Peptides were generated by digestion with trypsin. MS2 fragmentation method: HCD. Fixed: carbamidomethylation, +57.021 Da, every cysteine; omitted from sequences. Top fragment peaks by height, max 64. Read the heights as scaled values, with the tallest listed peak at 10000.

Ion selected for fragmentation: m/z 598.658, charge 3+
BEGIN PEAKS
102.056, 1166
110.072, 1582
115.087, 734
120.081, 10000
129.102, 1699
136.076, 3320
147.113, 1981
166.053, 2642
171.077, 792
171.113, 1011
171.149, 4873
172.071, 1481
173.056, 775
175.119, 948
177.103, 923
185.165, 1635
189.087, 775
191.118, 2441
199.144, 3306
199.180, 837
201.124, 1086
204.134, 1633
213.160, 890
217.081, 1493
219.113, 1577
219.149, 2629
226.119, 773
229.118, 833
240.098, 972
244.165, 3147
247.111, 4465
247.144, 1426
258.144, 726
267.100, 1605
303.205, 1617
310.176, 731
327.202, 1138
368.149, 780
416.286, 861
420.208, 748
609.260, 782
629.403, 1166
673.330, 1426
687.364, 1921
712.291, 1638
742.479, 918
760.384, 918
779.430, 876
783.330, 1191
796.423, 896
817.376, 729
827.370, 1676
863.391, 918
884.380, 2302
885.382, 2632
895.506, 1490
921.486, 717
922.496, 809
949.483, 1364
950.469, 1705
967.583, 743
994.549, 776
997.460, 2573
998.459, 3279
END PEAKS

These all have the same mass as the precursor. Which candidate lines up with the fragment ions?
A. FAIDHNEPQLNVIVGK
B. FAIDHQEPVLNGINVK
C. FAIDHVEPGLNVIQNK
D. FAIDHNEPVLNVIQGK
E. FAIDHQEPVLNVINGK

A, sequence FAIDHNEPQLNVIVGK.

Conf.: 0.99
Peak assignments:
102.056: imm(E)
110.072: imm(H)
120.081: imm(F)
129.102: y1-H2O
147.113: y1
191.118: a2
204.134: y2
219.113: b2
303.205: y3
327.202: internal LNV
416.286: y4
629.403: y6
742.479: y7
779.430: y14-H2O++
827.370: b7
967.583: y9